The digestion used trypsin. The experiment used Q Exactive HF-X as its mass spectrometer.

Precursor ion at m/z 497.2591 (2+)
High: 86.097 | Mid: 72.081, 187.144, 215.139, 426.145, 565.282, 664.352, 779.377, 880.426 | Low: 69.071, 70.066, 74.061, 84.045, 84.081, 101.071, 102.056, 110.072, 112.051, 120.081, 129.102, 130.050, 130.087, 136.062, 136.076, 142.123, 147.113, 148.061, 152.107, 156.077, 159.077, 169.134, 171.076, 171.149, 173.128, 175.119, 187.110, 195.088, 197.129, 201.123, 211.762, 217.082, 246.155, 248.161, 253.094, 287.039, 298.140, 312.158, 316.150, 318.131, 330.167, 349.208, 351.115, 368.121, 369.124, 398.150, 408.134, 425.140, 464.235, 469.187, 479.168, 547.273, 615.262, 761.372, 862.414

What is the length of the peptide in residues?
9 amino acid residues.

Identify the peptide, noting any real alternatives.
{"ITN(deam)VTDTTK": "99%"}

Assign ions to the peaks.
72.081 [V immonium]; 74.061 [T immonium]; 84.081 [K-NH3 immonium]; 86.097 [L/I immonium]; 129.102 [y1-H2O]; 130.087 [y1-NH3]; 147.113 [y1]; 173.128 [internal VT-CO]; 187.144 [a2]; 197.129 [b2-H2O]; 201.123 [internal VT]; 215.139 [b2]; 217.082 [internal TN(deam)]; 248.161 [y2]; 298.140 [internal TN(deam)V-H2O]; 312.158 [b3-H2O]; 316.150 [internal TN(deam)V]; 318.131 [internal TDT]; 330.167 [b3]; 349.208 [y3]; 464.235 [y4]; 547.273 [y5-H2O]; 565.282 [y5]; 664.352 [y6]; 761.372 [y7-H2O]; 779.377 [y7]; 862.414 [y8-H2O]; 880.426 [y8]

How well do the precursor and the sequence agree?
The expected m/z is 497.2586, making the error +1.0 ppm.